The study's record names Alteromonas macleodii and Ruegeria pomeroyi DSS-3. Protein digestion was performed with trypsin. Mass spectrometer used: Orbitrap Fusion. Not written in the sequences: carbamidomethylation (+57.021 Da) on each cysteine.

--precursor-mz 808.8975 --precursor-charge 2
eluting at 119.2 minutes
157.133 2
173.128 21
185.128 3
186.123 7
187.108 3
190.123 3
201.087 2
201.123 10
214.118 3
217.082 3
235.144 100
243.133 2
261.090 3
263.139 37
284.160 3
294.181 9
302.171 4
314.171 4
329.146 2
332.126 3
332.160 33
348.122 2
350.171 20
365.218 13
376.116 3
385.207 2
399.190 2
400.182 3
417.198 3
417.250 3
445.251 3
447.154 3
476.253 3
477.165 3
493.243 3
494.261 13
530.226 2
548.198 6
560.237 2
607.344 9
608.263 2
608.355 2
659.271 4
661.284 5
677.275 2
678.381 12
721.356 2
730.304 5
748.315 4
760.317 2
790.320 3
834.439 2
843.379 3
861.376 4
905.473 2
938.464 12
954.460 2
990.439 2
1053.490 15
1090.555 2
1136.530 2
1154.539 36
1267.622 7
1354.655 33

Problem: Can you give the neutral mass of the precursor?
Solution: Computed: 1615.780 Da. Method: (m/z − 1.00728) × 2.

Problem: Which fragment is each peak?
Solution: 294.181 -> y2 | 365.218 -> y3 | 494.261 -> y4 | 607.344 -> y5 | 678.381 -> y6 | 938.464 -> y8 | 1053.490 -> y9 | 1154.539 -> y10 | 1267.622 -> y11 | 1354.655 -> y12 | 263.139 -> b2 | 350.171 -> b3 | 476.253 -> y4-H2O | 1136.530 -> y10-H2O | 332.160 -> b3-H2O | 235.144 -> a2 | 157.133 -> int(AL-CO) | 173.128 -> int(SI-CO) | 185.128 -> int(AL) | 187.108 -> int(VS) | 201.087 -> int(EA) | 201.123 -> int(SI) | 217.082 -> int(TD) | 243.133 -> int(LE) | 261.090 -> int(ME) | 284.160 -> int(SIT-H2O) | 302.171 -> int(SIT) | 314.171 -> int(EAL) | 332.126 -> int(MEA) | 348.122 -> int(TDM) | 376.116 -> int(DME) | 385.207 -> int(ALEA) | 417.198 -> int(SITD) | 447.154 -> int(DMEA) | 477.165 -> int(TDME)

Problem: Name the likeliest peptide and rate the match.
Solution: YVSITDMEALEAFK, 99%
Probably co-isolated: NVDAVDAFQTSDAGQALLDSMQK/3 at m/z 808.71, with 214.118 -> b2 | 329.146 -> b3 | 400.182 -> b4 | 493.243 -> y4 | 721.356 -> y6 | 834.439 -> y7 | 905.473 -> y8 | 1090.555 -> y10